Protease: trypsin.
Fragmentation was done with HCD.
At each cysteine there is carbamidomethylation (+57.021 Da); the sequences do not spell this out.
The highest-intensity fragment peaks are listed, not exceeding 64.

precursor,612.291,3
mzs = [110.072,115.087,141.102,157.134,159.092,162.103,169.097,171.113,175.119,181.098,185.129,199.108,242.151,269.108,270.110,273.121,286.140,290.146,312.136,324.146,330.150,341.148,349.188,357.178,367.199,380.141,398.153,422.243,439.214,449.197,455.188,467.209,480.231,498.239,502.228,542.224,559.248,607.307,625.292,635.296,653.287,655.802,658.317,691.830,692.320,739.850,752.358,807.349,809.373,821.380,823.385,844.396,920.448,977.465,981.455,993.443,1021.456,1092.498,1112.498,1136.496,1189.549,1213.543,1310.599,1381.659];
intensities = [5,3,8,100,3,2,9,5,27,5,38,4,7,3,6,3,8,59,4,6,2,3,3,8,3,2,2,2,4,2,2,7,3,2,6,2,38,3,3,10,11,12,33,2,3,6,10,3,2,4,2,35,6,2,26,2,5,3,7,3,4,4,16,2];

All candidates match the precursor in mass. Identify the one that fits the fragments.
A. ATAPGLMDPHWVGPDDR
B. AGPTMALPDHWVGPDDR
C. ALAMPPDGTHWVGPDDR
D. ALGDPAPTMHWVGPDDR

It's D: ALGDPAPTMHWVGPDDR.

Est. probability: 0.99
Identified fragments: immonium H at 110.07, int PA-28 at 141.10, a2 at 157.13, immonium W at 159.09, int PA at 169.10, int LG at 171.11, y1 at 175.12, int PT-18 at 181.10, b2 at 185.13, int PT at 199.11, b3 at 242.15, int MH at 269.11, int GDP at 270.11, y2-17 at 273.12, int LGD at 286.14, y2 at 290.15, int PTM-18 at 312.14, int HW at 324.15, int PTM at 330.15, int GDPA at 341.15, b4 at 357.18, int PAPT at 367.20, int MHW at 455.19, int PTMH at 467.21, int PAPTM at 498.24, y4 at 502.23, y5-17 at 542.22, y5 at 559.25, int PAPTMH at 635.30, int PTMHW at 653.29, y11^2 at 655.80, y6 at 658.32, y13^2 at 739.85, int PTMHWV at 752.36, y7 at 844.40, y8 at 981.46, y9 at 1112.50, y10 at 1213.54, y11 at 1310.60